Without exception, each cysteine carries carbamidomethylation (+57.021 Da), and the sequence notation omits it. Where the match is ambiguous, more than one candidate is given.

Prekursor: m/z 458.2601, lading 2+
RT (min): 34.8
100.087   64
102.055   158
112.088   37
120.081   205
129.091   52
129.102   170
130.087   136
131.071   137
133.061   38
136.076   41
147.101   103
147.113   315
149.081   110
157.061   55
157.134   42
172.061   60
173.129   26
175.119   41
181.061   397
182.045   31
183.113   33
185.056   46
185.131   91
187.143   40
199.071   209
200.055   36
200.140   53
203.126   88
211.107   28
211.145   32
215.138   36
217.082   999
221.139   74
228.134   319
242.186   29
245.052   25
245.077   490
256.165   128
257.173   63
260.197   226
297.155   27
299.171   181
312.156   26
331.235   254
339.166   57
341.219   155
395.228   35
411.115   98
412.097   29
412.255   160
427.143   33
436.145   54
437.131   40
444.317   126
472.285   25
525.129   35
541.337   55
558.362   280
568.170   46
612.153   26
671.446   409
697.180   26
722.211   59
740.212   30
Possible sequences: {"DELNLALK": "99%"}
Mods: none
Elemental formula: C40H70N10O14
Precursor error: -1.8 ppm
Explained intensity: 62%
Bonds covered: 6 of 7
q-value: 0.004
Precursor neutral mass: 914.506 Da
Explained peaks:
100.087   64 "unknown"
102.055   158 "immonium E"
112.088   37 "unknown"
120.081   205 "unknown"
129.091   52 "unknown"
129.102   170 "y(1)-H2O"
130.087   136 "y(1)-NH3"
131.071   137 "unknown"
133.061   38 "unknown"
136.076   41 "unknown"
147.101   103 "unknown"
147.113   315 "y(1)"
149.081   110 "unknown"
157.061   55 "unknown"
157.134   42 "int LA-CO"
172.061   60 "unknown"
173.129   26 "unknown"
175.119   41 "unknown"
181.061   397 "unknown"
182.045   31 "unknown"
183.113   33 "unknown"
185.056   46 "unknown"
185.131   91 "int LA"
187.143   40 "unknown"
199.071   209 "unknown"
200.055   36 "unknown"
200.140   53 "int LN-CO"
203.126   88 "unknown"
211.107   28 "unknown"
211.145   32 "unknown"
215.138   36 "unknown"
217.082   999 "a(2)"
221.139   74 "unknown"
228.134   319 "int LN"
242.186   29 "y(2)-H2O"
245.052   25 "unknown"
245.077   490 "b(2)"
256.165   128 "unknown"
257.173   63 "unknown"
260.197   226 "y(2)"
297.155   27 "unknown"
299.171   181 "int NLA"
312.156   26 "unknown"
331.235   254 "y(3)"
339.166   57 "unknown"
341.219   155 "int LNL"
395.228   35 "unknown"
411.115   98 "unknown"
412.097   29 "unknown"
412.255   160 "int LNLA"
427.143   33 "unknown"
436.145   54 "unknown"
437.131   40 "unknown"
444.317   126 "y(4)"
472.285   25 "unknown"
525.129   35 "unknown"
541.337   55 "y(5)-NH3"
558.362   280 "y(5)"
568.170   46 "unknown"
612.153   26 "unknown"
671.446   409 "y(6)"
697.180   26 "unknown"
722.211   59 "unknown"
740.212   30 "unknown"

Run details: Cleavage enzyme: trypsin. Tandem mass spectra were obtained on Q Exactive HF by means of HCD fragmentation.